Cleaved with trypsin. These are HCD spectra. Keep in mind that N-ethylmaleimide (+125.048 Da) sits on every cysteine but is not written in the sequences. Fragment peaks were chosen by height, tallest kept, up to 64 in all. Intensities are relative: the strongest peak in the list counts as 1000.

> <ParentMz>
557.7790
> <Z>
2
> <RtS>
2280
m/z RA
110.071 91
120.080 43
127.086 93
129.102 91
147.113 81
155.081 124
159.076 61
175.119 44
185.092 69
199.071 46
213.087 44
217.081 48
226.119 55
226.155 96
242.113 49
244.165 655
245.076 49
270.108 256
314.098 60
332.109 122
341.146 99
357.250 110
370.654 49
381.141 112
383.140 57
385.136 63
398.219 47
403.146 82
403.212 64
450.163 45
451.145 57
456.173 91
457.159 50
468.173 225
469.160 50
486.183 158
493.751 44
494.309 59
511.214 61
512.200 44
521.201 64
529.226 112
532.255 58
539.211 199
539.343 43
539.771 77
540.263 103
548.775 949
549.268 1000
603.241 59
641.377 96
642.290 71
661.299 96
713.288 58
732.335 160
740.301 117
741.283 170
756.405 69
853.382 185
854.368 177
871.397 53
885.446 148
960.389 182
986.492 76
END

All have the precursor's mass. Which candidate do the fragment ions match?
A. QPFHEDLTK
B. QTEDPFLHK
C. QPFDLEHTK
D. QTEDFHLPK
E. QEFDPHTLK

Choice D (QTEDFHLPK).

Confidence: 99%
Matched peaks: 110.071 is immonium H, 120.080 is immonium F, 129.102 is y1-H2O, 147.113 is y1, 213.087 is b2-NH3, 217.081 is int. ED-CO, 226.155 is y2-H2O, 244.165 is y2, 245.076 is int. ED, 341.146 is b3-H2O, 357.250 is y3, 370.654 is b6-H2O++, 398.219 is int. FHL, 456.173 is b4-H2O, 457.159 is b4-NH3, 493.751 is y8++, 494.309 is y4, 548.775 is parent-H2O++, 549.268 is parent-NH3++, 603.241 is b5-H2O, 641.377 is y5, 740.301 is b6-H2O, 741.283 is b6-NH3, 756.405 is y6, 853.382 is b7-H2O, 854.368 is b7-NH3, 871.397 is b7, 885.446 is y7, 986.492 is y8